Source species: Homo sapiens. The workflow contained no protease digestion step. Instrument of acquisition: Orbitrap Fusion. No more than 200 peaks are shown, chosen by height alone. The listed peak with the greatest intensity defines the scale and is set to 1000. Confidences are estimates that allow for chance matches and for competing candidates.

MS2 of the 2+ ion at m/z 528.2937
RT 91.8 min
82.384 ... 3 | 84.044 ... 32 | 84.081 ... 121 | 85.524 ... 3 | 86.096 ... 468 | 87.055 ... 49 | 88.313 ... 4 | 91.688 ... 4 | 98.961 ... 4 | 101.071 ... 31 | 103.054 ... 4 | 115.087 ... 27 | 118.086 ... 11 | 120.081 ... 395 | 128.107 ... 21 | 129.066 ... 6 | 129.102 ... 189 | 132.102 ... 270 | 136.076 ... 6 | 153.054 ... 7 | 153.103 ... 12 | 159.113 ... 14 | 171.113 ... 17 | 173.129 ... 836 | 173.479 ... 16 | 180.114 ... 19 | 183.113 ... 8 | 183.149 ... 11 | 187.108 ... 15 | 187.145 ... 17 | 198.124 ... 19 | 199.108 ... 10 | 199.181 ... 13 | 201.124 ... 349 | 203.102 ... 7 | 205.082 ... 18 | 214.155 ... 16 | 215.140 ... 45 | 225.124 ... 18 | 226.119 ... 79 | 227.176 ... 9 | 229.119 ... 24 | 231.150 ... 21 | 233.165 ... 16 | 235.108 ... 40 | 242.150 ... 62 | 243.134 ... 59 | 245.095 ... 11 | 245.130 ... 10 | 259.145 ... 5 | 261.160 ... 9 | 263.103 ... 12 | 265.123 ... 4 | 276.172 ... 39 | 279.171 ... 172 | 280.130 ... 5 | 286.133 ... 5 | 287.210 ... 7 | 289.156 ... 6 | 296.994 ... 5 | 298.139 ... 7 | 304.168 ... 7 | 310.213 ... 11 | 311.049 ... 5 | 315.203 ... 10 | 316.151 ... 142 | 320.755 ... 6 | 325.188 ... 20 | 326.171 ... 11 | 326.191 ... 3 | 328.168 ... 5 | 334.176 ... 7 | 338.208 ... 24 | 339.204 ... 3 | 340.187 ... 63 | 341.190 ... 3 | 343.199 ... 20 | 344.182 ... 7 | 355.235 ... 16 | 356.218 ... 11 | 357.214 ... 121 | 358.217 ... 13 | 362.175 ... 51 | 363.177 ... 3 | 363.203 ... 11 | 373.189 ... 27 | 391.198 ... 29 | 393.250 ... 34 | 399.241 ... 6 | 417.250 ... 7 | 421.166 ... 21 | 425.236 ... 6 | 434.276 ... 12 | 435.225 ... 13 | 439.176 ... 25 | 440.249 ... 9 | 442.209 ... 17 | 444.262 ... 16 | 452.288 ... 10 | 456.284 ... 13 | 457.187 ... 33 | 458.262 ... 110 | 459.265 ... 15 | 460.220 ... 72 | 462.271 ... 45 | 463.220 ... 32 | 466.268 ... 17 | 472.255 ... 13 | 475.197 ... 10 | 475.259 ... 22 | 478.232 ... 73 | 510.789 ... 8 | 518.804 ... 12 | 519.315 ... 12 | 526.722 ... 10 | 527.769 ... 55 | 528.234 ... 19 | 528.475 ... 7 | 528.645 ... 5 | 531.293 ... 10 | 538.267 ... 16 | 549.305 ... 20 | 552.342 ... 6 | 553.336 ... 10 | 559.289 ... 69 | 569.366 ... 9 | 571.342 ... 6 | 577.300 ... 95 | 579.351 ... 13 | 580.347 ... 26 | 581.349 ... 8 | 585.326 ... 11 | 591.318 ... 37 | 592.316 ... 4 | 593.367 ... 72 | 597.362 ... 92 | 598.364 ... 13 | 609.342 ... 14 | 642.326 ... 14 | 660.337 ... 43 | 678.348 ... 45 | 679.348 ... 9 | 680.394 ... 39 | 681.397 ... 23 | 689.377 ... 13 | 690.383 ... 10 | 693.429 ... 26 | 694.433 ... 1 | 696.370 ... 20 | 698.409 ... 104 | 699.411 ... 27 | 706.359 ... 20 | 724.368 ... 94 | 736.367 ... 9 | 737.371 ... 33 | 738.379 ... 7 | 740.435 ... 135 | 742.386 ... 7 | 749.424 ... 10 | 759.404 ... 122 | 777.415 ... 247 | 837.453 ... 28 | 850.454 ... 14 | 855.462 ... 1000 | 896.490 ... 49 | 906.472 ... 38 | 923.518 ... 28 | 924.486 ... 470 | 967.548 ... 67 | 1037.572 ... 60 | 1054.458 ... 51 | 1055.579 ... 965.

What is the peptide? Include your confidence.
{"SLDFKSVFL": "99%"}

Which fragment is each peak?
84.08 imm K-NH3, 86.10 imm L/I, 120.08 imm F, 132.10 y_1, 159.11 int SV-CO, 173.13 a_2, 183.11 b_2-H2O, 187.11 int SV, 201.12 b_2, 229.12 int LD, 235.11 int DF-CO, 261.16 y_2-H2O, 263.10 int DF, 276.17 int FK, 279.17 y_2, 298.14 b_3-H2O, 315.20 int KSV, 316.15 b_3, 334.18 int SVF, 363.20 int FKS, 391.20 int DFK, 435.23 a_4, 462.27 int FKSV, 463.22 b_4, 478.23 int DFKS, 591.32 b_5, 592.32 b_5 iso1, 593.37 y_5, 660.34 b_6-H2O, 678.35 b_6, 679.35 b_6 iso1, 740.44 y_6, 749.42 a_7, 759.40 b_7-H2O, 777.42 b_7, 837.45 y_7-H2O, 855.46 y_7, 896.49 a_8, 906.47 b_8-H2O, 924.49 b_8, 1055.58 precursor

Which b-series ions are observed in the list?
b2, b3, b4, b5, b6, b7 and b8.

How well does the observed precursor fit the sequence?
That is an error of +2.8 ppm, since the calculated m/z is 528.2922.

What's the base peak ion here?
mz=855.462; ion=y_7; description=the last 7 residues (DFKSVFL), charge 1+